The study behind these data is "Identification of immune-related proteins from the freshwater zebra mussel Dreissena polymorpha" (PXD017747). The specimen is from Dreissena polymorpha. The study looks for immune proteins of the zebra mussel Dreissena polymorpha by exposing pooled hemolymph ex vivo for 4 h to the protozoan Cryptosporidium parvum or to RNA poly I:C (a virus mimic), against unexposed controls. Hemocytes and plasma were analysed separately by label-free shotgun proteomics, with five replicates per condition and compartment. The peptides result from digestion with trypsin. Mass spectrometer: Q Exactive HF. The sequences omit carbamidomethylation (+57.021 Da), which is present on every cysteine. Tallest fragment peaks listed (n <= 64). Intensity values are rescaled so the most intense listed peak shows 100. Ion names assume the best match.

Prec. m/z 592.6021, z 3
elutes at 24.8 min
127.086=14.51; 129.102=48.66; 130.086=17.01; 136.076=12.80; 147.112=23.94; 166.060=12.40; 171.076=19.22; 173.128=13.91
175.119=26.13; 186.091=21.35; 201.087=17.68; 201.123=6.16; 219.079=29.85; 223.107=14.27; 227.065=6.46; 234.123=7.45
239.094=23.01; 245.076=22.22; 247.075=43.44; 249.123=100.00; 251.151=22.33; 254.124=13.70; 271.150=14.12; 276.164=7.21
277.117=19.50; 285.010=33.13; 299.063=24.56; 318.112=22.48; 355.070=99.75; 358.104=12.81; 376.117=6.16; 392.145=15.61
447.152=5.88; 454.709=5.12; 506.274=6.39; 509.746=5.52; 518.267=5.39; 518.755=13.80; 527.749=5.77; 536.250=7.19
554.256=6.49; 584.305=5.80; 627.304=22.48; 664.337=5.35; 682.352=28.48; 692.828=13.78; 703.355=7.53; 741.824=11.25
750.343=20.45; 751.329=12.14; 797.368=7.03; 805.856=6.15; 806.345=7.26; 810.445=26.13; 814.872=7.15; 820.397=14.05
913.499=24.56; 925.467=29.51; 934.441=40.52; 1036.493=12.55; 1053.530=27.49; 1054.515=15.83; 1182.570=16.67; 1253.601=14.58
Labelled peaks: y1-H2O at 129.102, y1-NH3 at 130.086, imm(Y) at 136.076, y1 at 147.112, a2 at 249.123, b2 at 277.117, internal-DMA at 318.112, internal-EDM-H2O at 358.104, internal-EDM at 376.117, b3 at 392.145, internal-EDMA at 447.152, y8-H2O²⁺ at 518.267, y8-NH3²⁺ at 518.755, y10²⁺ at 627.304, y5-H2O at 664.337, y5 at 682.352, y11²⁺ at 692.828, b12-H2O²⁺ at 741.824, y12²⁺ at 750.343, y13-H2O²⁺ at 805.856, b13-H2O²⁺ at 806.345, y6 at 810.445, y13²⁺ at 814.872, y7 at 925.467, y8-NH3 at 1036.493, y8 at 1053.530, y9 at 1182.570, y10 at 1253.601
ID: FEDMAEQDKSRYEK
Conf.: almost certain, 99%
Alternatives: none in contention
Calculated mass: 1774.7832 Da | Intensity explained: 46% | From protein: HMG box domain-containing protein (DPMN_112028, A0A9D4QPJ6) | Residues: 59-72 | Taxon: Dreissena polymorpha | Observed mass: 1774.784 Da